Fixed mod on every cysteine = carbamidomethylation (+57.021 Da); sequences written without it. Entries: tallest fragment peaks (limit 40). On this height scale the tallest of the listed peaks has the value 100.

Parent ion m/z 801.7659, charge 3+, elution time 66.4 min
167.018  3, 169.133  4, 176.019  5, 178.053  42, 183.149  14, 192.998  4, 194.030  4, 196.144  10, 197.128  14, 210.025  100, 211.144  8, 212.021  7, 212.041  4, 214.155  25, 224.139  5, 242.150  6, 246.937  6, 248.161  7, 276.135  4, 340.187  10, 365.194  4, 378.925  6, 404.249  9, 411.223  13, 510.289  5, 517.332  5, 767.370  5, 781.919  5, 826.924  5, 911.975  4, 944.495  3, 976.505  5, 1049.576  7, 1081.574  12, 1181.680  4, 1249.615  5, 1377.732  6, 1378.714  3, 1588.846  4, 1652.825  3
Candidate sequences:
- QIPIEAVFQKDEM[Oxidation]IDIIGVTK (90%)
Formula: C108H179N25O34S; Calculated monoisotopic mass: 2402.2767 Da; Error: -0.3 ppm; Bonds covered: 9 of 20; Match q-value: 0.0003
Identified fragments: 248.161 is y2; 404.249 is y4; 517.332 is y5; 1249.615 is y11; 1377.732 is y12; 1652.825 is y14; 826.924 is y14++; 911.975 is y16++; 976.505 is y17++; 1081.574 is y19++; 242.150 is b2; 1588.846 is y14-CH4SO; 1049.576 is y19-CH4SO++; 224.139 is b2-H2O; 214.155 is a2; 340.187 is internal PIE; 411.223 is internal PIEA; 510.289 is internal PIEAV

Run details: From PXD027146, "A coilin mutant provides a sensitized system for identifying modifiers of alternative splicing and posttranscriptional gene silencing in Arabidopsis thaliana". Origin (species): Arabidopsis thaliana. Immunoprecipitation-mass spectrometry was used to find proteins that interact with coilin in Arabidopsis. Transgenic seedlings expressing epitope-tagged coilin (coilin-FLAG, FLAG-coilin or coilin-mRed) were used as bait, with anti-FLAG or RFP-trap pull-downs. Experimental condition: strain: Col-0; material: seedlings; time: 2 weeks old. Peptides were generated by digestion with trypsin. Instrument and fragmentation method: Q Exactive, HCD.